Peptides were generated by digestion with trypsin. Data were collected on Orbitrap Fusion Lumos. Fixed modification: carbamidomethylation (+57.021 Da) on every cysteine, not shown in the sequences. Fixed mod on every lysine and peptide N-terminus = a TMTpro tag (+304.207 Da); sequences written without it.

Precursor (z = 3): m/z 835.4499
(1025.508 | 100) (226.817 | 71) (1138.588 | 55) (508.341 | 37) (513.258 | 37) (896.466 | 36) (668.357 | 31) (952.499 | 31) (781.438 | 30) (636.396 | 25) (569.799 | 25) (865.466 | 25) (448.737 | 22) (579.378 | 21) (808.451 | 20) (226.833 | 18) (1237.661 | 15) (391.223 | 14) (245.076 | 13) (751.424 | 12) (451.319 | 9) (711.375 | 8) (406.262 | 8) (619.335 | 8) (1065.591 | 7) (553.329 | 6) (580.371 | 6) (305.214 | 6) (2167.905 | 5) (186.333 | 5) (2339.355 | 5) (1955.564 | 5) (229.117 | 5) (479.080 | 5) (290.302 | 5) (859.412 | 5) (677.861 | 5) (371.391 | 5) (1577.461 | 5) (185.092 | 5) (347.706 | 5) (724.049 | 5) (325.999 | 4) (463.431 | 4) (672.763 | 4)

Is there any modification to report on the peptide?
Yes. Modification entry: deamidation on N15.

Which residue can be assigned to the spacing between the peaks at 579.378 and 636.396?
The observed gap, 57.018, agrees with the residue mass of glycine (G), 57.021.

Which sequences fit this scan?
  TFDLDELVTTLSGGN[+0.9840]GAGK (prob. 99%)

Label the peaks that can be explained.
mz,ion
229.117,internal-DL
245.076,internal-DE
305.214,tag ion
406.262,b1
451.319,y1
508.341,y2
553.329,b2
579.378,y3
636.396,y4
668.357,b3
751.424,y5
781.438,b4
808.451,y6
865.466,y7
896.466,b5
952.499,y8
1025.508,b6
1065.591,y9
1138.588,b7
1237.661,b8

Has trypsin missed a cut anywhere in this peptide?
No.

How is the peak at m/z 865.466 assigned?
m/z 865.466: y7, the last 7 residues (GGNGAGK), charge 1+.

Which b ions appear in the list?
b1, b2, b3, b4, b5, b6, b7 and b8.

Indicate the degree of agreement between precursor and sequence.
Referenced to the computed m/z of 835.4507, the error is -1.0 ppm.